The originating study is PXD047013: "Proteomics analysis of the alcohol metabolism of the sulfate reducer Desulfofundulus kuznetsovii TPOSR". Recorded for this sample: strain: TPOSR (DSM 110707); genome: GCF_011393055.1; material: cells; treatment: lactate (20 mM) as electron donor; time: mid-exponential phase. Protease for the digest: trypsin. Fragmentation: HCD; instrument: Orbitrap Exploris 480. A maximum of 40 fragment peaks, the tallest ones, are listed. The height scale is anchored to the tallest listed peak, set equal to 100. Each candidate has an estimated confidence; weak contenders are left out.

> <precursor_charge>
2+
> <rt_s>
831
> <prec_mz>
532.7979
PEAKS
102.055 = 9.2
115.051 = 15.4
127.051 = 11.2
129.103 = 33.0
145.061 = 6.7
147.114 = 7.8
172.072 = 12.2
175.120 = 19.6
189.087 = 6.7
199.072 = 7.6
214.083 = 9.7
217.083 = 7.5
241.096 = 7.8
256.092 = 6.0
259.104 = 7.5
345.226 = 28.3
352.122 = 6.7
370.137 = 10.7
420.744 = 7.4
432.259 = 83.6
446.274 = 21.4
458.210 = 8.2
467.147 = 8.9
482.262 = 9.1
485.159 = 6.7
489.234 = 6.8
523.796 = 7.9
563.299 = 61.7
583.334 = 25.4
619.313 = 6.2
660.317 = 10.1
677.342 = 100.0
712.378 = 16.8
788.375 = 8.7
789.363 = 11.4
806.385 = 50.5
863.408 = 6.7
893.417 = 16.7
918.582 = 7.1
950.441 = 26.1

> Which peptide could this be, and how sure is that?
  [Gln->pyro-Glu]-QLKEHGLTR [confident]

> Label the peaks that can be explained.
175.120 [y1], 446.274 [y4], 583.334 [y5], 712.378 [y6], 420.744 [y7++], 482.262 [b4], 523.796 [precursor-H2O++], 102.055 [imm. E]
Probable co-eluting peptide: GGGSENMSGIR (2+), giving 115.051 [b2], 172.072 [b3], 259.104 [b4], 345.226 [y3], 432.259 [y4], 563.299 [y5], 677.342 [y6], 806.385 [y7], 893.417 [y8], 950.441 [y9]